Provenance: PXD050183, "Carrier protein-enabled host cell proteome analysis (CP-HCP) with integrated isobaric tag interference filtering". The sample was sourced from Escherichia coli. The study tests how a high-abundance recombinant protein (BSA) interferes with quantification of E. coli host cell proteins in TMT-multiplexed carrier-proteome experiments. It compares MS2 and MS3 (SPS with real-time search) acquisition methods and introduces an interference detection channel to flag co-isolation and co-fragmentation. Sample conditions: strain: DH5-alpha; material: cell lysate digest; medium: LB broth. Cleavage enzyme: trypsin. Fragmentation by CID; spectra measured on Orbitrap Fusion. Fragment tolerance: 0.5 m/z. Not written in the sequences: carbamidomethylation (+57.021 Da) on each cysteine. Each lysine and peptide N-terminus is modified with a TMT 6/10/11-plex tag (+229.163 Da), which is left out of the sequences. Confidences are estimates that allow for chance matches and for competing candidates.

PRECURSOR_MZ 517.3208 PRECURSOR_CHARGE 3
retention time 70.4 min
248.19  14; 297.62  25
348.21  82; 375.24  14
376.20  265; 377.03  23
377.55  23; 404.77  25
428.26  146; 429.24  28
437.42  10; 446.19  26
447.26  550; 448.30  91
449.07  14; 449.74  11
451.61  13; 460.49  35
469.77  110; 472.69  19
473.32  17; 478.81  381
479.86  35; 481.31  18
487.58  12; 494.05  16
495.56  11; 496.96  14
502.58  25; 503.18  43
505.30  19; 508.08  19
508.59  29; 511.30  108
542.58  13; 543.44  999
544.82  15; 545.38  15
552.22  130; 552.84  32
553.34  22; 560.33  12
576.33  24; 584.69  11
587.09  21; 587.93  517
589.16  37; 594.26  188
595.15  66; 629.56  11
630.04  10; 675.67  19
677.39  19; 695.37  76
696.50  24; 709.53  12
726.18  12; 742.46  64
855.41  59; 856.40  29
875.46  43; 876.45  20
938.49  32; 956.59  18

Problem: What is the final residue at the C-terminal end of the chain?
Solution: Lysine, symbol K.

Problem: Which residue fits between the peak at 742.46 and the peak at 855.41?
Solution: Gap: 112.95 | Match: leucine or isoleucine (L/I) | Residue mass: 113.08

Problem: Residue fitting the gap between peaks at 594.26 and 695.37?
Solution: The residue matching the gap of 101.11 is threonine (T), residue mass 101.05.

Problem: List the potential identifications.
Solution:
#1 GADGVLITFAK [99%]

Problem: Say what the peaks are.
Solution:
- 376.20: y1+
- 447.26: y2+
- 594.26: y3+
- 297.62: y3++
- 695.37: y4+
- 348.21: y4++
- 404.77: y5++
- 742.46: b6+
- 855.41: b7+
- 428.26: b7++
- 478.81: b8++
- 552.22: b9++
- 587.93: b10++
- 576.33: y3-H2O+
- 938.49: b8-H2O+
- 469.77: b8-H2O++
- 543.44: b9-H2O++
- 377.03: y1+ 13C
- 448.30: y2+ 13C
- 595.15: y3+ 13C
- 696.50: y4+ 13C
- 856.40: b7+ 13C

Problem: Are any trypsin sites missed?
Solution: Zero missed sites.

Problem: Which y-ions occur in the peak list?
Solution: y1, y2, y3, y4 and y5.